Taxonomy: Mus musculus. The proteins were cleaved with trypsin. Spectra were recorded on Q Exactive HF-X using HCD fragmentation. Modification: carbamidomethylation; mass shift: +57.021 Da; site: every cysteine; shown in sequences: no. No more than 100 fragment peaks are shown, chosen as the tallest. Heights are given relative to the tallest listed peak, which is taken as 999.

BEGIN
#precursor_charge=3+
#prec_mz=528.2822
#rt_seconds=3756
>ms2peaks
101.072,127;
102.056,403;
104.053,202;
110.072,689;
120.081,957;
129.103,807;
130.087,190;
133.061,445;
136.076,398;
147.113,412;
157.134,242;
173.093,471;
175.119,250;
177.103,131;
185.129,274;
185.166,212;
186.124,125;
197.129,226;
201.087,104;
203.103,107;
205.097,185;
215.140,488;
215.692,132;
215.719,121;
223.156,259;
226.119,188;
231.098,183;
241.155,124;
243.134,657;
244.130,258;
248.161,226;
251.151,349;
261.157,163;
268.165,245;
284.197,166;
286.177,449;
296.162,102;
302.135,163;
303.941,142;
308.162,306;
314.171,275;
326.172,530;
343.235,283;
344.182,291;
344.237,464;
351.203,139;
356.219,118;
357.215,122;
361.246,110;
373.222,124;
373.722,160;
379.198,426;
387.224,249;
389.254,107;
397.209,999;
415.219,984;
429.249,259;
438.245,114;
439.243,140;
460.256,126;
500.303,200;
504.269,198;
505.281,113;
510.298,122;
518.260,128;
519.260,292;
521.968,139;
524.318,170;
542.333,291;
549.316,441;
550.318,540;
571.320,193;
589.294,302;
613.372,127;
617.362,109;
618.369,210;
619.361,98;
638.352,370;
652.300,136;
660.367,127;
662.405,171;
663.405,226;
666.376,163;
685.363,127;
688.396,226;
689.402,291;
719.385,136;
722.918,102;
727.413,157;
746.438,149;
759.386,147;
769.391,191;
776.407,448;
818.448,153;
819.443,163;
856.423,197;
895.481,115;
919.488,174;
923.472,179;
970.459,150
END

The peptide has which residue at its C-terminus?
K (lysine).

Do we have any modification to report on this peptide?
No, there is none to report.

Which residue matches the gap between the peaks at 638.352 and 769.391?
Gap of 131.039 observed, consistent with residue mass 131.040 for methionine (M).

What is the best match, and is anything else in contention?
GKTAAIANSMNYLTK (99%)

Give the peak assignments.
y1 = 147.11, y2 = 248.16, y3 = 361.25, y5 = 638.35, y6 = 769.39, y7 = 856.42, y8 = 970.46, b2 = 186.12, b5 = 429.25, b6 = 542.33, b7 = 613.37, b8 = 727.41, y1-H2O = 129.10, y1-NH3 = 130.09, y3-H2O = 343.24, immonium M = 104.05, immonium Y = 136.08
Probably mixed in: HLAGLGLTEAIDKNK, 3+, precursor 527.30. Ions: b2 = 251.15, y2 = 261.16, y3 = 389.25, b6 = 549.32, y5 = 617.36, y6 = 688.40